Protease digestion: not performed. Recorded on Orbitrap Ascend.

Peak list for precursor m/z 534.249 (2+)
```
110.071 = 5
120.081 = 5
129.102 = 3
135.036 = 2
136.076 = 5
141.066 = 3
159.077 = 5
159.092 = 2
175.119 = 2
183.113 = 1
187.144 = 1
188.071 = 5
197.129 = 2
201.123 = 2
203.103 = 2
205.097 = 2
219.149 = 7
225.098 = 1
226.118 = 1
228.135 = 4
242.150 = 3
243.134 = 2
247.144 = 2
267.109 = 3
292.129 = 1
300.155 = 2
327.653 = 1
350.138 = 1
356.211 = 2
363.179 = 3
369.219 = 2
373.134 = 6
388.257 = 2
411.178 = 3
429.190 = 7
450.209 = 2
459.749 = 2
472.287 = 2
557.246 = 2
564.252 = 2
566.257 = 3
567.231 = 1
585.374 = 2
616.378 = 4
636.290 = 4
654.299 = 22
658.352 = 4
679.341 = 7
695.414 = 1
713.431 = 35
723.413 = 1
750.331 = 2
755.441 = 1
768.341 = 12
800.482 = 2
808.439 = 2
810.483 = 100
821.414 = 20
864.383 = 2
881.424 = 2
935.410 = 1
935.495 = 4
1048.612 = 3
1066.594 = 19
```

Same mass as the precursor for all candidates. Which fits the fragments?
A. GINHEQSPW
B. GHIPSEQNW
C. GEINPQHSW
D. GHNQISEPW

Choose C, GEINPQHSW. Matched ions (b and y): 1 for A, 1 for B, 9 for C and 1 for D.

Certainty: confident
What each peak is: y(5) (654.299), y(6) (768.341), y(3) (429.190), a(2) (159.077), H immonium (110.071), y(5)-H2O (636.290), y(3)-H2O (411.178), y(4) (557.246), W immonium (159.092), y(1) (205.097), y(7) (881.424), y(6)-H2O (750.331), b(3) (300.155), y(2) (292.129), y(5) 2+ (327.653)
Apparently also in the isolation window: HEAEVLKQL [z=2] - b(2) (267.109), y(3) (388.257), b(5) (566.257), b(6) (679.341), y(7) (800.482), b(8) (935.495)